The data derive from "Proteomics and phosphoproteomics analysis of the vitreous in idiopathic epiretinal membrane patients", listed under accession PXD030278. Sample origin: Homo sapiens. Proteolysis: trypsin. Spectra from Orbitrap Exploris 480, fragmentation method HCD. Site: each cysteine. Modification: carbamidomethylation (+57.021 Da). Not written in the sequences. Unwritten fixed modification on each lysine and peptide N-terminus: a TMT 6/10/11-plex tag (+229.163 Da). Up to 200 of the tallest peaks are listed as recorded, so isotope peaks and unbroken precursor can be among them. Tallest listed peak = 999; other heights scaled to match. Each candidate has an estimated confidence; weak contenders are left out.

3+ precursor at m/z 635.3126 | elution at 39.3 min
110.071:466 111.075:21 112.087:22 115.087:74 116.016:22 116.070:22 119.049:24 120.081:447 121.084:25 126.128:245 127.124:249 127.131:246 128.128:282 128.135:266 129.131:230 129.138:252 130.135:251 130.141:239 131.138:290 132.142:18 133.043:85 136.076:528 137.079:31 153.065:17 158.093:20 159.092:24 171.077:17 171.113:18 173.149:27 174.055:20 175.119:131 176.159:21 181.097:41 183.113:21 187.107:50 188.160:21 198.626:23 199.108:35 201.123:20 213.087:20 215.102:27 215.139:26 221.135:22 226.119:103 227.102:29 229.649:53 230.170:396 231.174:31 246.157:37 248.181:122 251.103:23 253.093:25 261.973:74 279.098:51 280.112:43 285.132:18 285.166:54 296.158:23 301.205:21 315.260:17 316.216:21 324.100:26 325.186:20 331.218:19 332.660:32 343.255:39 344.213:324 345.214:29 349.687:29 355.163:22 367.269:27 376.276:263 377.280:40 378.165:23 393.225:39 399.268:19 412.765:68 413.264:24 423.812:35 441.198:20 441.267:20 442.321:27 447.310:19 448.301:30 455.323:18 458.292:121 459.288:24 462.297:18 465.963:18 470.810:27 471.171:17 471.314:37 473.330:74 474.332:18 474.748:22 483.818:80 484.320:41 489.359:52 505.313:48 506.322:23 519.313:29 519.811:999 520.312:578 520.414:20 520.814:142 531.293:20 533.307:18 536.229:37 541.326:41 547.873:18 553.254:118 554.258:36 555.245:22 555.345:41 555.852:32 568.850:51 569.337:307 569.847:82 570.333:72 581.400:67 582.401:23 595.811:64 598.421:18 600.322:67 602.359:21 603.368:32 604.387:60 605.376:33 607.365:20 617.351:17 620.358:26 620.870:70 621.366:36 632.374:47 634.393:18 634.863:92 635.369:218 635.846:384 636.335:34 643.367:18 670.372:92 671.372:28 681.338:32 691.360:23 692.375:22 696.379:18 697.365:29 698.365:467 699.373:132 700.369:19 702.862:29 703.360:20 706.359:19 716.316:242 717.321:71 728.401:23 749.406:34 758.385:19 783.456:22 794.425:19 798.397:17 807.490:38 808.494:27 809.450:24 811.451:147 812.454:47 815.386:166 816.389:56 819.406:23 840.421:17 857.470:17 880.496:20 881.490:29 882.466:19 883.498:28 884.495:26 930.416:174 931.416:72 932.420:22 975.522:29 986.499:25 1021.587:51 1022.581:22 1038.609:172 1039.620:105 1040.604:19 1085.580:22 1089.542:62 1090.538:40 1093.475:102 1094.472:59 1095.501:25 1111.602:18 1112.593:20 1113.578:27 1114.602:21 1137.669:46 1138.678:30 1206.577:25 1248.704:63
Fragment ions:
- y1, 175.12
- y2, 246.16
- y3, 393.23
- y4, 553.25
- y5, 716.32
- y6, 815.39
- y7, 930.42
- y8, 1093.48
- b1, 344.21
- b2, 441.27
- b4, 698.37
- b5, 811.45
- b7, 1089.54
- y1-NH3, 158.09
- y4-NH3, 536.23
- b4-NH3, 681.34
- b5-NH3, 794.43
- a1, 316.22
- a3, 541.33
- a4, 670.37
- a5, 783.46
- int. PQE, 355.16
- int. YDV, 378.17
- int. YCF, 471.17
- R-NH3 immonium, 112.09
- F immonium, 120.08
- C(cam) immonium, 133.04
- Y immonium, 136.08
- intact tag, 230.17
- tag reporter, 126.13
- tag reporter, 127.12
- tag reporter, 127.13
- tag reporter, 128.13
- tag reporter, 128.14
- tag reporter, 129.13
- tag reporter, 129.14
- tag reporter, 130.14
- tag reporter, 130.14
- tag reporter, 131.14
- F immonium 13C, 121.08
- tag reporter 13C, 132.14
- Y immonium 13C, 137.08
- intact tag 13C, 231.17
- b1 13C, 345.21
- y4 13C, 554.26
- a4 13C, 671.37
- b4 13C, 699.37
- y5 13C, 717.32
- b5 13C, 812.45
- y6 13C, 816.39
- y7 13C, 931.42
- y7 13C2, 932.42
- b7 13C, 1090.54
- y8 13C, 1094.47
Assignment: NPQELYDVYCFAR
P(correct): 99%
Alternative assignments: n/a
Calculated mass: 1902.9137 Da
Intensity explained: 47%
From protein: Neurocan core protein (NCAN, O14594)
Protein positions: 244-256
Species: Homo sapiens
Measured neutral mass: 1902.916 Da
Order not fixed by the main ion series: Q3-E4